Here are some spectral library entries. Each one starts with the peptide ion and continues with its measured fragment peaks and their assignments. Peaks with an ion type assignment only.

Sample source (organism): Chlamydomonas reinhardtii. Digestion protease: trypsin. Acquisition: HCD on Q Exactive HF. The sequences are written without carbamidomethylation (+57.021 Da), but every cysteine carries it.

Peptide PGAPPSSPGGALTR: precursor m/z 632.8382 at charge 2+
175.119   100.0 y1, 942.498   50.9 y10
155.081   40.4 b2, 226.117   24.0 b3
520.277   19.2 y11++, 158.092   18.4 y1-NH3
758.415   17.2 y8, 845.434   16.3 y9
671.382   16.2 y7, 471.747   15.6 y10++
187.143   13.7 int(LT-CO), 141.101   12.6 int(AP-CO)
215.138   12.5 int(LT), 574.329   12.1 y6
112.087   11.4 imm(R-NH3), 1039.556   9.6 y11
336.196   9.3 y7++, 169.097   9.3 int(AP)
Conf.: firm, 99%

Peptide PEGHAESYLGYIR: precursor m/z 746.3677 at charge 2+
110.072   100.0 imm(H), 175.119   71.4 y1
1071.550   40.7 y9, 195.088   30.0 int(GH)
288.203   22.8 y2, 136.076   22.3 imm(Y)
199.108   20.8 a2, 167.093   20.5 int(GH-CO)
158.093   18.0 y1-NH3, 871.468   15.4 y7
1000.502   15.1 y8, 112.087   12.3 imm(R-NH3)
271.176   10.0 y2-NH3, 209.104   9.8 int(HA)
227.102   9.0 b2, 171.113   7.4 int(LG)
143.119   6.8 int(LG-CO), 129.112   6.5 imm(R)
784.435   6.3 y6, 492.224   6.0 b5
621.373   5.6 y5
Conf.: firm, 99%

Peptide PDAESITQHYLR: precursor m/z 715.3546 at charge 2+
213.087   100.0 b2, 212.103   68.3 int(TQ-H2O)
175.119   61.7 y1, 110.072   53.8 imm(H)
284.125   46.5 b3, 185.092   45.0 a2
101.071   44.0 imm(Q), 1017.549   37.4 y8
817.426   31.5 y6, 136.076   24.0 imm(Y)
1332.642   20.4 y11, 256.129   17.8 a3
588.323   17.1 y4, 1146.577   17.0 y9
215.139   14.7 int(IT), 173.092   14.2 int(AE-CO)
102.056   14.2 imm(E), 288.204   14.2 y2
199.071   13.6 int(ES-H2O), 930.516   13.2 y7
159.077   12.8 int(DA-CO), 201.088   12.7 int(AE)
413.165   11.8 b4, 158.092   11.4 y1-NH3
187.072   10.7 int(DA), 1217.611   10.6 y10
112.088   10.4 imm(R-NH3), 173.129   10.1 int(SI-CO)
230.114   10.0 int(TQ), 187.145   9.1 int(IT-CO)
201.123   9.0 int(SI), 571.294   8.9 y4-NH3
197.128   8.7 int(IT-H2O), 217.082   7.8 int(ES)
Conf.: firm, 99%

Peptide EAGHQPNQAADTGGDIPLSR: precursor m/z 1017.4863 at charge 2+
585.372   100.0 y5, 1511.746   76.0 y15
175.119   61.5 y1, 915.492   50.4 y9
395.165   47.3 b4, 367.171   42.5 a4
472.289   40.6 y4, 377.157   40.3 b4-H2O
523.226   34.2 b5, 505.216   33.8 b5-H2O
266.125   31.4 int(HQ), 394.183   30.8 int(AGHQ)
167.093   26.1 int(GH-CO), 195.088   25.8 int(GH)
455.263   21.1 y4-NH3, 323.144   13.7 int(GHQ)
1172.585   13.5 y12, 211.144   12.7 int(IP)
245.125   12.3 y2-NH3, 340.161   12.2 int(QPN)
158.092   11.5 y1-NH3, 1101.540   9.9 y11
173.055   9.6 int(GD), 183.077   8.7 b2-H2O
183.150   8.6 int(IP-CO), 201.087   8.0 b2
1494.729   7.9 y15-NH3, 1030.515   7.7 y10
212.102   7.6 int(PN)
Conf.: firm, 99%